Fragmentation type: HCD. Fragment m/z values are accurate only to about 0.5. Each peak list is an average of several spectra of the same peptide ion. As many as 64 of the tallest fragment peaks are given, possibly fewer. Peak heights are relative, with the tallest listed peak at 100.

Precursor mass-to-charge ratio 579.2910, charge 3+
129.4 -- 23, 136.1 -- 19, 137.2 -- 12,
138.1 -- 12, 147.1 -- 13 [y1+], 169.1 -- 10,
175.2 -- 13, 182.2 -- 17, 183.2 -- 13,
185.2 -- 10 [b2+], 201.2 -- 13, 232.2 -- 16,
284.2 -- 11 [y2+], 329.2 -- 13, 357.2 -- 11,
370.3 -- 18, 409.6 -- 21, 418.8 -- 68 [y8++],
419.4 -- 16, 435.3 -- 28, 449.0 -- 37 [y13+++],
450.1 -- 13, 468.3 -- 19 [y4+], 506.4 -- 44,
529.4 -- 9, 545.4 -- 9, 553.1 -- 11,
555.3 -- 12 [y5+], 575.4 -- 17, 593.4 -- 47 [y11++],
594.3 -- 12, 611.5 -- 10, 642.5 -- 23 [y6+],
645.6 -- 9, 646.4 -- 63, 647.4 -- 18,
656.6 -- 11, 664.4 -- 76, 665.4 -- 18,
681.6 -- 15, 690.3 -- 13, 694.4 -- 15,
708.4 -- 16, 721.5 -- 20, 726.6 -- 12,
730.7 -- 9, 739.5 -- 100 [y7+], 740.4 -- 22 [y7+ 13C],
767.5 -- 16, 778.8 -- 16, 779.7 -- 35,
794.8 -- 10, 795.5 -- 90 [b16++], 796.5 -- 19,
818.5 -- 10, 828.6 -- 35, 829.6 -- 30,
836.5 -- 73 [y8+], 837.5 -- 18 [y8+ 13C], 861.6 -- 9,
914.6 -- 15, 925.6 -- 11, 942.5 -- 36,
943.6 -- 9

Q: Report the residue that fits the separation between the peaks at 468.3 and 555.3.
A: A residue mass of 87.0, that of serine (S), matches the observed gap of 87.0.

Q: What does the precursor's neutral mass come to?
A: 1734.851 Da = 3 × (m/z − 1.00728).

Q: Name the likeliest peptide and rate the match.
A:
1. ALAHASAMFPPSSPSHK, 0.99

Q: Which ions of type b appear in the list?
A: b2 and b16.

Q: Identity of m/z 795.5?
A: The peak at m/z 795.5 is the ion b16++, which here means the first 16 residues (ALAHASAMFPPSSPSH), charge 2+.

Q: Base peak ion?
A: Peak at m/z 739.5, assigned y7+: the last 7 residues (PSSPSHK), charge 1+.